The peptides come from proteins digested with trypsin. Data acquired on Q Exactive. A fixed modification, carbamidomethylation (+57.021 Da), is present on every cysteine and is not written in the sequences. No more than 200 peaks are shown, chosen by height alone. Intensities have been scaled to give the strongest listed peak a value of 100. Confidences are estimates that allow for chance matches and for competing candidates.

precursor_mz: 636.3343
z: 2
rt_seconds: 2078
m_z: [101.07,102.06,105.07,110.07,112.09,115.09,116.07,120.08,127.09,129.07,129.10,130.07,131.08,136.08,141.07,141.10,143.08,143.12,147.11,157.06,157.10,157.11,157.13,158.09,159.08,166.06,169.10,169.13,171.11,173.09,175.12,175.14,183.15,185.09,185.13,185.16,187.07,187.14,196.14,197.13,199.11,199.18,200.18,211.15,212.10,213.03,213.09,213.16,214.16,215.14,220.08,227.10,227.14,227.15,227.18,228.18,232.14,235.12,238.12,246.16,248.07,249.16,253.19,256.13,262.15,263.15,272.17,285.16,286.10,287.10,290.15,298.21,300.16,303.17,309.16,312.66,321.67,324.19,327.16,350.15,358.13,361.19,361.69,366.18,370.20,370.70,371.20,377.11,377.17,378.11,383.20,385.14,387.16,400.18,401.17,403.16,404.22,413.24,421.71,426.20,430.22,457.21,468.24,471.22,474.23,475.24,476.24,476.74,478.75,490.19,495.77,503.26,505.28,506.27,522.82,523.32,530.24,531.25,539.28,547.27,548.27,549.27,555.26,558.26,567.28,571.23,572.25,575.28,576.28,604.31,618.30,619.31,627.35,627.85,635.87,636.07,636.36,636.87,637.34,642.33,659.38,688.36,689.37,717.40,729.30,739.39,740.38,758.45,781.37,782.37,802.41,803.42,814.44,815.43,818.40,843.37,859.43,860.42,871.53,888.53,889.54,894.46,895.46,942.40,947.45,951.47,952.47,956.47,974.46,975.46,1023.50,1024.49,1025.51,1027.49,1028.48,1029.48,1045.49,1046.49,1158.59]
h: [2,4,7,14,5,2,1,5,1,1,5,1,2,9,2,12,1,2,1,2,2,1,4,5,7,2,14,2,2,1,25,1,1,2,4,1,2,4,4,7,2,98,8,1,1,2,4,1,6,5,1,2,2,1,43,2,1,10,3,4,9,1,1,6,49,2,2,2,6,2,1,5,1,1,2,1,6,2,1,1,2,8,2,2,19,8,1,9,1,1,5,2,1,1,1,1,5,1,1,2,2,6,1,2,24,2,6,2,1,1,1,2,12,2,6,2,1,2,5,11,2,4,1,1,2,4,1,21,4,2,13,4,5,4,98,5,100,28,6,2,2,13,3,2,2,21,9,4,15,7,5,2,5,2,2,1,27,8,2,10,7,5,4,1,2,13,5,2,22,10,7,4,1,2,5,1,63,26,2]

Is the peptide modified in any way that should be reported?
None.

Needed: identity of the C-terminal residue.
Arginine [R].

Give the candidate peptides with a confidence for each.
LIADGNLTPDSR (confidence 99%)

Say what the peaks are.
y1 175.12; y2 262.15; y4 474.23; y5 575.28; y6 688.36; y7 802.41; y8 859.43; y9 974.46; y10 1045.49; b2 227.18; b3 298.21; b4 413.24; y1-18 157.11; y1-17 158.09; y4-17 457.21; y5-17 558.26; y10-18 1027.49; b6-17 567.28; a2 199.18; int. IA-28 157.13; int. AD-28 159.08; int. TP-28 171.11; int. PD-28 185.09; int. IA 185.13; int. AD 187.07; int. LT-28 187.14; int. LT-18 197.13; int. TP 199.11; int. PD 213.09; int. LT 215.14; int. GNL 285.16; int. DGN 287.10; int. IAD 300.16; int. ADGN 358.13; int. DGNL 400.18; int. TPDS 401.17; immonium R-17 112.09; a2 iso1 200.18; b2 iso1 228.18; y2 iso1 263.15; y4 iso1 475.24; y5 iso1 576.28; y6 iso1 689.37; y8 iso1 860.42; y9 iso1 975.46; y10 iso1 1046.49

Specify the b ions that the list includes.
b2, b3 and b4.

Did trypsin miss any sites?
No site was missed.

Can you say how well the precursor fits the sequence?
m/z (calc) = 636.3331; error = +1.8 ppm.